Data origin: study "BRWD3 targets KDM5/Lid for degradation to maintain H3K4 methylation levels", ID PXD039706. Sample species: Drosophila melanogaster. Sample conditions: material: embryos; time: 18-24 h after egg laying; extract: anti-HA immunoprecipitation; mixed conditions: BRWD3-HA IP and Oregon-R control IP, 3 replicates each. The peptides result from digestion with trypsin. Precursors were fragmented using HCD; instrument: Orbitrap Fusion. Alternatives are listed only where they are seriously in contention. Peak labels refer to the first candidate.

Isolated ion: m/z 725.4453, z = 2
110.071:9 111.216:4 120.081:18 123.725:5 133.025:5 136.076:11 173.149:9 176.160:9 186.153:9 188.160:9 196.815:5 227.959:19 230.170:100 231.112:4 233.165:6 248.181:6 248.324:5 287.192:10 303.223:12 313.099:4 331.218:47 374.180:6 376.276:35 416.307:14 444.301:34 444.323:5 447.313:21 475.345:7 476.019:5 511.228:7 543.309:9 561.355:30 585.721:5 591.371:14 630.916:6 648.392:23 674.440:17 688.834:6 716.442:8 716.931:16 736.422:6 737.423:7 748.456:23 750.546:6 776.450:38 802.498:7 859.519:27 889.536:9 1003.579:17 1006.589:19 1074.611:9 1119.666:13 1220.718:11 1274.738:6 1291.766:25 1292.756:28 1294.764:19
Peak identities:
whole tag: 230.170
b1: 331.218
b5: 776.450
y1: 376.276
b2: 444.301
y3: 561.355
y6: 859.519
b4: 648.392
a5: 748.456
y2: 447.313
y7: 1006.589
immonium F: 120.081
y4: 674.440
b7: 1003.579
p-NH3 2+: 716.931
b3: 591.371
a2: 416.307
y8: 1119.666
a1: 303.223
b8: 1074.611
b6: 889.536
p-H2O 2+: 716.442
y5: 802.498
Candidates:
#1 [+229.1629]-TLFGQLNAK[+229.1629] (99%)
Formula: C61[13C]8H114N14[15N]2O17
Precursor error: +0.2 ppm
Explained intensity: 65%
Precursor neutral mass: 1448.876 Da